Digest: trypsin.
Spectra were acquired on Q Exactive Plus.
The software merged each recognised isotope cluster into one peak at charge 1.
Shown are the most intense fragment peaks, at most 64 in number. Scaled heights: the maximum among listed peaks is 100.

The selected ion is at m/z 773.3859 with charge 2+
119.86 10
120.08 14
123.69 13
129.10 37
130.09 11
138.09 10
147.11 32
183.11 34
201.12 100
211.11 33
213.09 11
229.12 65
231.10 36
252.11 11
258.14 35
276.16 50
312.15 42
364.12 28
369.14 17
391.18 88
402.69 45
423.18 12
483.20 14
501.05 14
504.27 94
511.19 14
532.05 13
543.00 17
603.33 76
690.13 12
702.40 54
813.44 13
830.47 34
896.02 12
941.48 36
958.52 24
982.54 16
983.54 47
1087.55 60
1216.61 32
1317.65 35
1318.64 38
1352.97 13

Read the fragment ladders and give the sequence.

Neutral mass 1544.757 Da (precursor m/z 773.3859, 2+).

The y-ion series, read from the C-terminus, with a start of 19.018 (water plus a proton):
y1 147.11: +128.09 = K
y2 276.16: +129.05 = E
y3 391.18: +115.02 = D
y4 504.27: +113.09 = L/I
y5 603.33: +99.06 = V
y6 702.40: +99.07 = V
y7 830.47: +128.07 = Q
y8 958.52: +128.05 = Q
y9 1087.55: +129.03 = E
y10 1216.61: +129.06 = E
y11 1317.65: +101.04 = T
MH+ minus the last y ion: 228.11 = possibly D + L/I, or E + V

These singly charged ions give only part of the sequence: <gap 228.11>TEEQQVVLDEK. L is written for L/I.

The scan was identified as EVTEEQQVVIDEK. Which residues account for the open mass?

The gap of 228.11 is EV, calculated 228.111.
Peptide mass: 1544.757 Da (calculated).

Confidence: 0.99
Annotation: 129.10 (y1-H2O), 130.09 (y1-NH3), 147.11 (y1), 201.12 (a2), 211.11 (b2-H2O), 213.09 (internal TE-H2O), 229.12 (b2), 231.10 (internal TE), 258.14 (y2-H2O), 276.16 (y2), 312.15 (b3-H2O), 391.18 (y3), 504.27 (y4), 603.33 (y5), 702.40 (y6), 813.44 (y7-NH3), 830.47 (y7), 941.48 (y8-NH3), 958.52 (y8), 1087.55 (y9), 1216.61 (y10), 1317.65 (y11)